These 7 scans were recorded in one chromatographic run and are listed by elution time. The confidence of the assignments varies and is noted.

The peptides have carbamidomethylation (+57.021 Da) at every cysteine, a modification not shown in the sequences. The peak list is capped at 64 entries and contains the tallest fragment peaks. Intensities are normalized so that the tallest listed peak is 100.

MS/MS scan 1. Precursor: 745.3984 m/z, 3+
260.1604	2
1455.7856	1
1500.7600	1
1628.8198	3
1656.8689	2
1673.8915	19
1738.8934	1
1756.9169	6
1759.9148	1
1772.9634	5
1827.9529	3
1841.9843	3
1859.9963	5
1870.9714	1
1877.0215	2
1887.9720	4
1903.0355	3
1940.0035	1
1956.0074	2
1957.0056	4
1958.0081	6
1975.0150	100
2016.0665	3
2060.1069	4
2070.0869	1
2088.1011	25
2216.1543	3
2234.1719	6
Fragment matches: no assignments
Candidate: no reliable match

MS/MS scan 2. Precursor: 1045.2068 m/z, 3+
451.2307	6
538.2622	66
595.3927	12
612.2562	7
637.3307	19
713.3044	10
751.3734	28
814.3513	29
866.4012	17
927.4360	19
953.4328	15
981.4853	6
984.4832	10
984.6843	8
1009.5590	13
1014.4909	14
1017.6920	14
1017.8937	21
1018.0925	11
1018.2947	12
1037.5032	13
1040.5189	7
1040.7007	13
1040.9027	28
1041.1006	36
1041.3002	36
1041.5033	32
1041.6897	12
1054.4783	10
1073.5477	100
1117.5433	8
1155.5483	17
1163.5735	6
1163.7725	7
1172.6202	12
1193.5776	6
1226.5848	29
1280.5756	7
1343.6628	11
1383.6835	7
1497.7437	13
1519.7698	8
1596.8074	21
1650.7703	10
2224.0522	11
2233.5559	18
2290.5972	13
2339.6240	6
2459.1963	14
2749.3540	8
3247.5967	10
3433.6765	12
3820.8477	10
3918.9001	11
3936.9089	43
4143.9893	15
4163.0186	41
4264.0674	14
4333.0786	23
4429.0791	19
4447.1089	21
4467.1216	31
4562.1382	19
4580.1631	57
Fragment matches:
- y5, 595.3927
- y9, 1073.5477
- y10 +V, 1172.6202
- y13 +FEA, 1519.7698
- y21++, 1117.5433
- y26, 2749.3540
- b14, 1343.6628
- y13-H2O++, 751.3734
- b16-H2O, 1497.7437
- b17-H2O, 1596.8074
Candidate: AVLTIDETGTEAAAATVFEAVPM[+15.9949]SM[+15.9949]PPILR
Certainty: uncertain
Likely also present: LFCSGTVSSATFLESCGVADLITTCYGGR, 3+, precursor 1043.83. Ions: y5 612.2562, y6 713.3044, y7 814.3513, y8 927.4360, y9 1040.5189, y10 1155.5483, y11 1226.5848

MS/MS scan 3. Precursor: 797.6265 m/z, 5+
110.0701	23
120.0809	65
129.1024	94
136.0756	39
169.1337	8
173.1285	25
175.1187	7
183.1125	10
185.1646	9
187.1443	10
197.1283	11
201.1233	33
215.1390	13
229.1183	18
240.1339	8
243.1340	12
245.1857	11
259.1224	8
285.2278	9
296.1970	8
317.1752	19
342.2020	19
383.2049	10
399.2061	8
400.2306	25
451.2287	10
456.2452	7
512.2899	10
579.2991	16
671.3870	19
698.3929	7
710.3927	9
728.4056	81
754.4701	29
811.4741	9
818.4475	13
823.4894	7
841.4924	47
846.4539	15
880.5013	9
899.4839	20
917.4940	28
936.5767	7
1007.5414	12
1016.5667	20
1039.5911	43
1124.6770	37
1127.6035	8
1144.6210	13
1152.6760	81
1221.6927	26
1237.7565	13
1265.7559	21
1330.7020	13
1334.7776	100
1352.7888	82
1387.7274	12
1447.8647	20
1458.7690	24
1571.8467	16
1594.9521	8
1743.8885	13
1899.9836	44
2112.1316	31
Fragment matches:
- y1 +R, 175.1187
- y3 +PQ, 400.2306
- y6 +GTL, 671.3870
- y7 +G, 728.4056
- y8 +I, 841.4924
- b5, 579.2991
- b8 +PGL, 846.4539
- b9 +A, 917.4940
- b10 +V, 1016.5667
- b11 +Q, 1144.6210
- b12 +W, 1330.7020
- b13 +G, 1387.7274
- b14 +A, 1458.7690
- b15 +I, 1571.8467
- b17 +GD, 1743.8885
- b19 +VG, 1899.9836
- b21 +IV, 2112.1316
- y3-NH3, 383.2049
- y7-H2O, 710.3927
- y8-H2O, 823.4894
- b9-H2O, 899.4839
- b11-NH3, 1127.6035
- int VLE, 342.2020
- immonium H, 110.0701
Candidate: RHDGLPGLAVQWGAIGDVGIVLEAMGTNDTVIGGTLPQR
Certainty: probable
Chemical formula: C174H283N51O54S | Theoretical neutral mass: 3983.0687 Da | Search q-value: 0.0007

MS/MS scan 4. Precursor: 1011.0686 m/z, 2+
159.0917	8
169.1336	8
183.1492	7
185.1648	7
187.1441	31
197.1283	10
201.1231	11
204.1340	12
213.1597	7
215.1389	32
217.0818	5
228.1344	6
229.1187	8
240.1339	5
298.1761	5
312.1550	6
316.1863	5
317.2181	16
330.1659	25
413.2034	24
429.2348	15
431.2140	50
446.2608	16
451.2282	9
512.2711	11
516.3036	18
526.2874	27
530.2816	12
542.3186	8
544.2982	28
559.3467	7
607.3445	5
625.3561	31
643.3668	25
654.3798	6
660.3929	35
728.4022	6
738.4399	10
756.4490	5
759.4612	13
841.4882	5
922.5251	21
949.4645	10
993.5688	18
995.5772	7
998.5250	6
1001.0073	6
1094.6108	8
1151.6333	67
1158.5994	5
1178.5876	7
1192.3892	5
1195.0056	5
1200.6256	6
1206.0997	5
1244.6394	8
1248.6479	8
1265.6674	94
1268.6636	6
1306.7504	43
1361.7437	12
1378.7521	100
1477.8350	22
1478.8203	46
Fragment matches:
- y2 +GK, 204.1340
- y3 +I, 317.2181
- y4 +E, 446.2608
- y5 +L, 559.3467
- y6 +T, 660.3929
- y7 +V, 759.4612
- y8 +Y, 922.5251
- y9 +A, 993.5688
- y10 +T, 1094.6108
- y11 +G, 1151.6333
- y12 +N, 1265.6674
- y13 +L, 1378.7521
- y14 +V, 1477.8350
- b2 +TI, 215.1389
- b3 +T, 316.1863
- b4 +D, 431.2140
- b5 +I, 544.2982
- b6 +V, 643.3668
- b7 +L, 756.4490
- b13, 1361.7437
- y4-NH3, 429.2348
- y5-NH3, 542.3186
- y12-NH3, 1248.6479
- b2-H2O, 197.1283
- b3-H2O, 298.1761
- b4-H2O, 413.2034
- b5-H2O, 526.2874
- b6-H2O, 625.3561
- b7-H2O, 738.4399
- a2, 187.1441
- a5, 516.3036
- int IV-CO, 185.1648
- int VT, 201.1231
- int IV, 213.1597
- int TD, 217.0818
- int LN, 228.1344
- int DI, 229.1187
- int ITD-H2O, 312.1550
- int ITD, 330.1659
Candidate: TITDIVLNGTAYVTLEIGK
Certainty: secure
Chemical formula: C91H153N21O30 | Theoretical neutral mass: 2020.1092 Da | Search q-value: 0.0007

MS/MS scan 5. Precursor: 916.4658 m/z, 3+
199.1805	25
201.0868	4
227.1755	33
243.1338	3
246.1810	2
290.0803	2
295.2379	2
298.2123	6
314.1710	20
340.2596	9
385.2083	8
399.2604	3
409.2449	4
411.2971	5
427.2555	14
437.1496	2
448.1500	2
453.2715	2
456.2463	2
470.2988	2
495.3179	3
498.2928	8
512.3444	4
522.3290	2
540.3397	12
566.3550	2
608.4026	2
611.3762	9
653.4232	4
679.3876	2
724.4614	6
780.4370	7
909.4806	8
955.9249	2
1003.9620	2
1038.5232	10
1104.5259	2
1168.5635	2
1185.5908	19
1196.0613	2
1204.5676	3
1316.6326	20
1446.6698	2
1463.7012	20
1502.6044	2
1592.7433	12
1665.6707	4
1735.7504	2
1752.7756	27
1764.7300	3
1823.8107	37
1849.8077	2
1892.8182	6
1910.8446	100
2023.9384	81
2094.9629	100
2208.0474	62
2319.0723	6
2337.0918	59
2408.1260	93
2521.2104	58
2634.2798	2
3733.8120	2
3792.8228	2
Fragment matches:
- y2 +VK, 246.1810
- y3 +Y, 409.2449
- y5 +RN, 679.3876
- y6 +T, 780.4370
- y7 +E, 909.4806
- y8 +E, 1038.5232
- y9 +F, 1185.5908
- y10 +M, 1316.6326
- y11 +F, 1463.7012
- y12 +E, 1592.7433
- y13 +C, 1752.7756
- y14 +A, 1823.8107
- y15 +S, 1910.8446
- y15++, 955.9249
- y16 +I, 2023.9384
- y17 +A, 2094.9629
- y18 +L, 2208.0474
- y18++, 1104.5259
- y19 +E, 2337.0918
- y20 +A, 2408.1260
- y20++, 1204.5676
- y21 +I, 2521.2104
- y22 +L, 2634.2798
- b2 +LL, 227.1755
- b3 +I, 340.2596
- b4 +A, 411.2971
- b5 +E, 540.3397
- b6 +L, 653.4232
- b7 +A, 724.4614
- y9-NH3, 1168.5635
- y11-NH3, 1446.6698
- y13-NH3, 1735.7504
- y15-H2O, 1892.8182
- y16-NH3++, 1003.9620
- y19-H2O, 2319.0723
- y20-NH3++, 1196.0613
- b5-H2O, 522.3290
- a2, 199.1805
- a5, 512.3444
- int AE, 201.0868
- int EL, 243.1338
- int CE, 290.0803
- int LIA, 298.2123
- int IAE, 314.1710
- int AELA, 385.2083
- int LIAE, 427.2555
- int CEF, 437.1496
- int SACE, 448.1500
Candidate: LLIAELAISACEFMFEETRNYVK
Certainty: secure
Chemical formula: C124H195N29O37S2 | Theoretical neutral mass: 2746.3710 Da | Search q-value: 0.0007

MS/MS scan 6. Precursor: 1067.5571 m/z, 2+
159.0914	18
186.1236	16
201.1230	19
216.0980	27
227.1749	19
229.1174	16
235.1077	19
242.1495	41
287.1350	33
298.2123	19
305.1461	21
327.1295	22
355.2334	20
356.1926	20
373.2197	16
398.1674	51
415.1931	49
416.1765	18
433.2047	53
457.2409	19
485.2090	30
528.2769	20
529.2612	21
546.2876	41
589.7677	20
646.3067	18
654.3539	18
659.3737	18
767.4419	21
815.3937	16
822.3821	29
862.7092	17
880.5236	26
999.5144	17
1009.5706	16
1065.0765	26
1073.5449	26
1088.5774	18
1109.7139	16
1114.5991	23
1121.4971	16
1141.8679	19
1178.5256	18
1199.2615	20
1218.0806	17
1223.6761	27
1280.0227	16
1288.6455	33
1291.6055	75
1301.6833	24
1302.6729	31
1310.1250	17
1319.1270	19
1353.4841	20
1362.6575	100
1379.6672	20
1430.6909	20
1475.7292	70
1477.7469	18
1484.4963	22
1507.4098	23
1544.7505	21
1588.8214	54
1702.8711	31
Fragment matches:
- y3 +NTA, 305.1461
- y4 +Q, 433.2047
- y5 +I, 546.2876
- y6 +I, 659.3737
- b2 +YA, 235.1077
- b8, 822.3821
- b12, 1121.4971
- b13 +G, 1178.5256
- b14 +I, 1291.6055
- b15 +A, 1362.6575
- b16 +L, 1475.7292
- b17 +I, 1588.8214
- y3-H2O, 287.1350
- y4-H2O, 415.1931
- y4-NH3, 416.1765
- y5-H2O, 528.2769
- y5-NH3, 529.2612
- int GSA, 216.0980
- int GIA, 242.1495
- int IAL, 298.2123
- int IIQ, 355.2334
- int IQN, 356.1926
- int IQNT, 457.2409
Candidate: YAVGSACIGGGQGIALIIQNTA
Certainty: probable
Chemical formula: C92H152N26O30S | Theoretical neutral mass: 2133.0888 Da | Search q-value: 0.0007

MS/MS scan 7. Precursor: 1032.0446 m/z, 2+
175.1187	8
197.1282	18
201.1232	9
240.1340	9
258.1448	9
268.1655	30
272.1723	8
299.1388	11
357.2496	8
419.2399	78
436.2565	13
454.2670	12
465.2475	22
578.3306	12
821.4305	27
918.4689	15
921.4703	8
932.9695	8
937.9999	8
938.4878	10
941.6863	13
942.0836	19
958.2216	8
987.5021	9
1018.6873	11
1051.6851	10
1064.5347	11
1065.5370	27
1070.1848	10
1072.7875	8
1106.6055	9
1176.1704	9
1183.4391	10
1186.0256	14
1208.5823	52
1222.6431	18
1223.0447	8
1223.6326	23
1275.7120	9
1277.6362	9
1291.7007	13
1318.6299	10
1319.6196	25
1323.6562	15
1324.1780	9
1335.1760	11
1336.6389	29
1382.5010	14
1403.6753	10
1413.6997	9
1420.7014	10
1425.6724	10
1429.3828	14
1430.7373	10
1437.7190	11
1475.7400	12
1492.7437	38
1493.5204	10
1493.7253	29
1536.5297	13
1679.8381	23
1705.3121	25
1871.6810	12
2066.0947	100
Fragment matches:
- y4, 465.2475
- y5 +L, 578.3306
- y7 +GW, 821.4305
- y9 +GW, 1064.5347
- y11 +GS, 1208.5823
- y12 +Q, 1336.6389
- y14 +GV, 1492.7437
- y12-H2O, 1318.6299
- y12-NH3, 1319.6196
- b2-H2O, 197.1282
- b3-H2O, 268.1655
- b5-H2O, 454.2670
- int AVS-H2O, 240.1340
- int AVS, 258.1448
Candidate: LTAVSVGVQGSGWGWLGFNK
Certainty: probable
Chemical formula: C96H143N25O26 | Theoretical neutral mass: 2062.0636 Da | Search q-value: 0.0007

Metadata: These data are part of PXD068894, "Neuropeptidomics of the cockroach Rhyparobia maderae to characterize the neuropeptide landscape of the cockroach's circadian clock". Neuropeptidomics of the Madeira cockroach nervous system to catalogue neuropeptides present in the circadian clock (accessory medulla). Pooled extracts of brain/retrocerebral complex and accessory medulla tissue were analysed by nanoLC-Orbitrap MS and matched against transcriptome-predicted precursors. Experimental condition: organism: Rhyparobia maderae; material: brain and retrocerebral complex; health: healthy adult male; extract: 50% methanol, 1% formic acid. Peptides were generated by digestion with trypsin. The instrument in this experiment was Q Exactive Plus.